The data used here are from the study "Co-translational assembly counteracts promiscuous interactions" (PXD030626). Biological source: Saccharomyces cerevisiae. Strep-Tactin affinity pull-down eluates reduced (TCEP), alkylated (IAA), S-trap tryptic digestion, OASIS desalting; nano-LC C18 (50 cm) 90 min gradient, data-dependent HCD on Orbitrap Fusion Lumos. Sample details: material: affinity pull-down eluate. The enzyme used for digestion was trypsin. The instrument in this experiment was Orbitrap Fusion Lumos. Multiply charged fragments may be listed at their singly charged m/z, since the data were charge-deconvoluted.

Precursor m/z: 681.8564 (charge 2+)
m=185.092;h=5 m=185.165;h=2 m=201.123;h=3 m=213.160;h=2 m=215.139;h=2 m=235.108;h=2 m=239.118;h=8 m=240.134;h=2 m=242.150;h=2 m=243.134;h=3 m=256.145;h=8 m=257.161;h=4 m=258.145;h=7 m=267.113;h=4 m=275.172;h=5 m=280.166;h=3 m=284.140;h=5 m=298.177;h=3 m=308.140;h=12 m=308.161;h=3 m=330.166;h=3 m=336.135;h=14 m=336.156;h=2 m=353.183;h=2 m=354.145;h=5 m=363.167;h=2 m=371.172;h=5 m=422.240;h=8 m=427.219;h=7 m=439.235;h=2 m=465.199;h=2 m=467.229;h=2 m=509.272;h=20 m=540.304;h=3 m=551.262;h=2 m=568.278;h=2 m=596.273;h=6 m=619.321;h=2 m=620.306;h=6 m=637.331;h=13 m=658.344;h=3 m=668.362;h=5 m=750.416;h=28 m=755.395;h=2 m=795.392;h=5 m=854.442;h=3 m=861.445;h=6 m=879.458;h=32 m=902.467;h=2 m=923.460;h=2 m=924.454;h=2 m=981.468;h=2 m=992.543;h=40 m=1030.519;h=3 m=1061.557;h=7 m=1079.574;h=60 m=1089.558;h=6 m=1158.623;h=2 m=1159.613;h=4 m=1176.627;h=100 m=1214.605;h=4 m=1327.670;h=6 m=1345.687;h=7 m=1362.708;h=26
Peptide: WPSLELQSFQK
Confidence: 99%
Calculated monoisotopic mass: 1361.6980 Da
Explained intensity: 79%
Cleavages seen: 9 of 10
Protein: Nucleoporin NUP188 (NUP188, P52593)
Measured neutral mass: 1361.698 Da
Order not shown by the fragments: Q10-K11
Fragment matches: 1176.627 = y10 | 1079.574 = y9 | 992.543 = y8 | 879.458 = y7 | 750.416 = y6 | 1362.708 = parent | 509.272 = y4 | 637.331 = y5 | 422.240 = y3 | 256.145 = a2 | 258.145 = y2-NH3 | 427.219 = int(PSLE) | 1061.557 = y9-H2O | 861.445 = y7-H2O | 620.306 = y5-NH3 | 275.172 = y2 | 284.140 = b2 | 185.092 = int(PS) | 668.362 = int(PSLELQ) | 371.172 = b3 | 257.161 = y2-H2O | 280.166 = int(PSL-H2O) | 201.123 = int(SL) | 540.304 = int(PSLEL) | 243.134 = int(LE) | 854.442 = b7 | 330.166 = int(SLE) | 298.177 = int(PSL) | 242.150 = int(LQ) | 215.139 = int(LE-CO) | 1158.623 = y10-H2O | 235.108 = int(SF) | 619.321 = y5-H2O | 924.454 = b8-NH3 | 363.167 = int(QSF) | 923.460 = b8-H2O